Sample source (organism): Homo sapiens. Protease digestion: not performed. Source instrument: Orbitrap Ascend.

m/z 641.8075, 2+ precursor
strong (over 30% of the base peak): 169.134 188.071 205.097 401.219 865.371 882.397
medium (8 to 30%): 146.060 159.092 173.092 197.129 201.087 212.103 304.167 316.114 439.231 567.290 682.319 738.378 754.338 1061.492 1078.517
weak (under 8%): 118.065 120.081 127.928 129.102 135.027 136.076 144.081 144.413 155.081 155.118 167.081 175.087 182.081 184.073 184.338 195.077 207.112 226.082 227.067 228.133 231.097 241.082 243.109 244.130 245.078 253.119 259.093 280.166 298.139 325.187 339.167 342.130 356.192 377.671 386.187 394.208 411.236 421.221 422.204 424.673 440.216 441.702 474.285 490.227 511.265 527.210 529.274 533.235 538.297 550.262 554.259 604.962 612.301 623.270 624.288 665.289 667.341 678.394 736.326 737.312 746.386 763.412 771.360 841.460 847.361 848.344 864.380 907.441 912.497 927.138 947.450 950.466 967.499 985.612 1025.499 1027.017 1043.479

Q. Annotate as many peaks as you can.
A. 205.097 -> y1+ | 304.167 -> y2+ | 401.219 -> y3+ | 529.274 -> y4+ | 967.499 -> y8+ | 201.087 -> b2+ | 316.114 -> b3+ | 527.210 -> b5+ | 754.338 -> b7+ | 882.397 -> b8+ | 1078.517 -> b10+ | 511.265 -> y4-H2O+ | 950.466 -> y8-NH3+ | 623.270 -> b6-NH3+ | 736.326 -> b7-H2O+ | 737.312 -> b7-NH3+ | 864.380 -> b8-H2O+ | 865.371 -> b8-NH3+ | 1061.492 -> b10-NH3+ | 173.092 -> a2+ | 169.134 -> int. PV-CO | 197.129 -> int. PV | 212.103 -> int. PN | 227.067 -> int. ED-H2O | 228.133 -> int. NL | 243.109 -> int. NQ | 245.078 -> int. ED | 325.187 -> int. PNL | 342.130 -> int. EDP | 356.192 -> int. LNQ | 439.231 -> int. PNLN | 440.216 -> int. DPNL | 567.290 -> int. PNLNQ | 159.092 -> imm W

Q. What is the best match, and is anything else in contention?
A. AEDPNLNQPVW [near certain]

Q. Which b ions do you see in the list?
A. b2, b3, b5, b7, b8 and b10.